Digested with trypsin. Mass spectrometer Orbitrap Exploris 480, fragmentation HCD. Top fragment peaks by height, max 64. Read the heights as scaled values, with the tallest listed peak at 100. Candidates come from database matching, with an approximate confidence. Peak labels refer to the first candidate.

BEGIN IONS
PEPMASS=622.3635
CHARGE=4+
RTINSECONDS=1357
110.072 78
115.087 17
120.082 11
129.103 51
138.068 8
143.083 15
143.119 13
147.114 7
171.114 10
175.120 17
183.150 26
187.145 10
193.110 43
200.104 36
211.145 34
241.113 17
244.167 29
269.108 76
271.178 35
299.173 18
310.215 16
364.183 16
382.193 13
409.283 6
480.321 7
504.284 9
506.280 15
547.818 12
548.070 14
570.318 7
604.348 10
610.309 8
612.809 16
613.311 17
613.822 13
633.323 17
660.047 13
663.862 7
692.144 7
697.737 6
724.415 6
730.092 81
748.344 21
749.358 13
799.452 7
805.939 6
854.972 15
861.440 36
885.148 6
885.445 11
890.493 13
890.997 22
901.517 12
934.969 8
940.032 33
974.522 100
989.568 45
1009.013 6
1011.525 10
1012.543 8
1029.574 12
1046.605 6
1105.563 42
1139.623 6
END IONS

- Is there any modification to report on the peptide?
  None to report.

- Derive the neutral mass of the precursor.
  Take the m/z, subtract 1.00728, multiply what remains by 4, and you get 2485.425 Da.

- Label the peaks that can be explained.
  - 147.11: y1 +K
- 799.45: y7
- 1011.53: y9 +PD
- 1139.62: y10 +K
- 570.32: y10^2+
- 854.97: y15^2+
- 890.49: y16^2+ +A
- 940.03: y17^2+ +V
- 989.57: y18^2+ +V
- 660.05: y18^3+
- 697.74: y19^3+ +I
- 730.09: y20^3+ +P
- 143.08: b2 +AA
- 200.10: b3 +G
- 299.17: b4 +V
- 129.10: y1-H2O
- 115.09: a2
- 271.18: a4
- 310.22: int VPI
- 409.28: int VPIV
- 480.32: int PIVVA
- 891.00: y16^2+ iso1

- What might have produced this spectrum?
  AAGVPIVVAVNKIDKPDANPDRVK, probability 99%
Another precursor seems to contribute: HMLLDEVTER, charge 2, m/z 621.82; its peaks: y1 175.12, b2 269.11, b3 382.19, y4 504.28, b5 610.31, y5 633.32, y7 861.44, y8 974.52, y9 1105.56